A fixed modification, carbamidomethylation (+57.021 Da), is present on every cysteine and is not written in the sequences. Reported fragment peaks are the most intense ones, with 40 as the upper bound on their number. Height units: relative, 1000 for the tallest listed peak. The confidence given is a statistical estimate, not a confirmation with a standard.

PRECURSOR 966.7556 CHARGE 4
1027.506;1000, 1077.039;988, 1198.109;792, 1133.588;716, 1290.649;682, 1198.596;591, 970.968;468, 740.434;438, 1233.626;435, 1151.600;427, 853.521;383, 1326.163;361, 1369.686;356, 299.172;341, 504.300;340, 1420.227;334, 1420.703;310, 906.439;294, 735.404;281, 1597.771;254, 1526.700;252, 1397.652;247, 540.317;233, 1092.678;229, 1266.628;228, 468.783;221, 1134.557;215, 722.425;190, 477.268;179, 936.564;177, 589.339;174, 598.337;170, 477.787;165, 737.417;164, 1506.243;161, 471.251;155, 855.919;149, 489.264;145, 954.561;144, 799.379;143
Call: LGQLQSIITATSANAELVLETLAEMDGLEDFLSKDK
Probability correct: 99%
Close rivals: nothing close
PTMs: none
Calculated mass: 3862.9762 Da
Precursor error: +4.4 ppm
Matched intensity: 79%
Backbone bonds with an ion: 24 of 35
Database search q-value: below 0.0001
Fragment ions: 299.172 b3, 477.268 y4, 540.317 b5, 722.425 b7-H2O, 737.417 y6, 740.434 b7, 799.379 y14++, 853.521 b8, 855.919 y15++, 906.439 y16++, 936.564 b9-H2O, 954.561 b9, 970.968 y17++, 1027.506 y18++, 1077.039 y19++, 1133.588 y20++, 1134.557 y10-NH3, 1151.600 y10, 1198.109 y21++, 1233.626 y22++, 1266.628 y11, 1290.649 y23++, 1326.163 y24++, 1369.686 y25++, 1397.652 y12, 1420.227 y26++, 1506.243 y28++, 1526.700 y13, 1597.771 y14

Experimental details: The peptides result from digestion with trypsin. The spectra come from Orbitrap Fusion Lumos, and fragmentation was by HCD.